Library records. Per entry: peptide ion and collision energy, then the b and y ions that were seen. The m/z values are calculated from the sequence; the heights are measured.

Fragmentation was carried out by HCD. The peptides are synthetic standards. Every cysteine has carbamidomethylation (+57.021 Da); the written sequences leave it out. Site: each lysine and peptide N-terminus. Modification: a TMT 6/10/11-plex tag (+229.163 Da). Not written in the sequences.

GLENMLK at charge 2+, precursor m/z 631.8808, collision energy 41
287.192 | 520 "b1"
376.276 | 1000 "y1"
400.276 | 350 "b2"
489.360 | 340 "y2"
529.318 | 490 "b3"
620.400 | 180 "y3"
643.361 | 960 "b4"
734.443 | 170 "y4"
774.402 | 420 "b5"
863.486 | 120 "y5"
887.486 | 120 "b6"

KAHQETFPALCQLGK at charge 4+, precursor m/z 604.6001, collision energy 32
273.694 | 20 "y3++"
376.276 | 100 "y1"
385.229 | 20 "b6+++"
398.266 | 10 "b3++"
417.739 | 30 "y5++"
433.297 | 1000 "y2"
434.252 | 40 "b7+++"
462.295 | 30 "b4++"
466.603 | 50 "b8+++"
490.282 | 110 "b9+++"
526.816 | 70 "b5++"
527.977 | 30 "b10+++"
546.381 | 400 "y3"
577.340 | 170 "b6++"
581.320 | 10 "b11+++"
650.874 | 650 "b7++"
661.701 | 20 "b13+++"
674.440 | 170 "y4"
699.401 | 90 "b8++"
734.919 | 900 "b9++"
791.461 | 400 "b10++"
795.524 | 10 "b3"
834.471 | 60 "y5"
871.477 | 50 "b11++"
935.506 | 40 "b12++"
1300.741 | 20 "b7"

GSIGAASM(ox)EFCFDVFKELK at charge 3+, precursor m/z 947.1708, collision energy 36
287.192 | 120 "b1"
374.224 | 290 "b2"
376.276 | 690 "y1"
487.308 | 350 "b3"
488.334 | 100 "y4++"
489.360 | 370 "y2"
544.329 | 230 "b4"
561.868 | 170 "y5++"
611.402 | 1000 "y6++"
615.366 | 400 "b5"
618.402 | 250 "y3"
668.916 | 90 "y7++"
686.403 | 440 "b6"
742.450 | 90 "y8++"
773.435 | 260 "b7"
822.465 | 120 "y9++"
895.999 | 170 "y10++"
960.521 | 110 "y11++"
975.660 | 230 "y4"
1049.513 | 80 "b9"
1122.729 | 270 "y5"
1176.076 | 60 "b17++"
1177.102 | 50 "y16++"
1196.582 | 110 "b10"
1221.797 | 140 "y6"
1232.618 | 70 "b18++"
1233.644 | 50 "y17++"
1336.824 | 150 "y7"
1483.892 | 120 "y8"

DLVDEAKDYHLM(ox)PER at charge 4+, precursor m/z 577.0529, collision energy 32
175.119 | 60 "y1"
331.171 | 10 "y5++"
345.197 | 20 "b1"
399.700 | 80 "y6++"
401.214 | 130 "y3"
458.281 | 40 "b2"
481.232 | 320 "y7++"
502.264 | 20 "y10+++"
545.278 | 50 "y11+++"
548.250 | 80 "y4"
548.959 | 130 "b10+++"
557.350 | 30 "b3"
586.654 | 40 "b11+++"
615.361 | 30 "b7++"
635.666 | 70 "b12+++"
661.334 | 140 "y5"
672.377 | 180 "b4"
672.874 | 1000 "b8++"
711.031 | 40 "b14+++"
754.406 | 270 "b9++"
798.393 | 20 "y6"
801.419 | 40 "b5"
822.935 | 70 "b10++"
874.927 | 10 "y12++"